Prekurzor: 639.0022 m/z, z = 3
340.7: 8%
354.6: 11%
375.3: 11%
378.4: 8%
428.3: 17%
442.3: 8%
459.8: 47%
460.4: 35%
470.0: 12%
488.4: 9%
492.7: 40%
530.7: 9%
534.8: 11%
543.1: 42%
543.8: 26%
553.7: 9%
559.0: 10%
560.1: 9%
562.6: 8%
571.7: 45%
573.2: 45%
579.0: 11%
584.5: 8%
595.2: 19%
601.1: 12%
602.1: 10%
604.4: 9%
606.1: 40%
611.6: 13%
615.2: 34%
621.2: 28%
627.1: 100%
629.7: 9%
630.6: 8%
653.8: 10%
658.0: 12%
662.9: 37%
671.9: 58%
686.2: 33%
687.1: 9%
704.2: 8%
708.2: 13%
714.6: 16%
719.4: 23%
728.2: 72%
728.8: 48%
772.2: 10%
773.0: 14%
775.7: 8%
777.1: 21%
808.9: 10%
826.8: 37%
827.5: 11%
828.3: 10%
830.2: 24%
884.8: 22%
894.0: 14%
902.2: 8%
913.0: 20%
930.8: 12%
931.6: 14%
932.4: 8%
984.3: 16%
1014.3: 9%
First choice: KIEHAEFETGSLLPSEK (0.99)
PTMs: none
Elemental formula: C85H135N21O29
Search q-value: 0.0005
From protein: Trehalose operon repressor (C8U37_11343, A0A2T5III5)
Species: Trichococcus patagoniensis
Measured neutral mass: 1913.985 Da
Peak assignments:
  573.2 y(5)
  686.2 y(6)
  830.2 y(8)
  530.7 y(10)++
  604.4 y(11)++
  704.2 y(13)++
  894.0 y(16)++
  579.0 b(5)
  708.2 b(6)
  354.6 b(6)++
  428.3 b(7)++
  984.3 b(8)
  492.7 b(8)++
  543.1 b(9)++
  571.7 b(10)++
  615.2 b(11)++
  671.9 b(12)++
  728.2 b(13)++
  777.1 b(14)++
  562.6 b(10)-H2O++
  662.9 b(12)-H2O++
  884.8 b(16)++ or y(16)-H2O++
  687.1 y(6) iso1

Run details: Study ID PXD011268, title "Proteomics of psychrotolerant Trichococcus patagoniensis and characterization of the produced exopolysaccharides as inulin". The sample was sourced from Trichococcus patagoniensis. Enzymatic digestion was performed using trypsin. MS instrument: LTQ Orbitrap | fragmentation: CID. The fragment scans are low resolution (about ±0.5 m/z).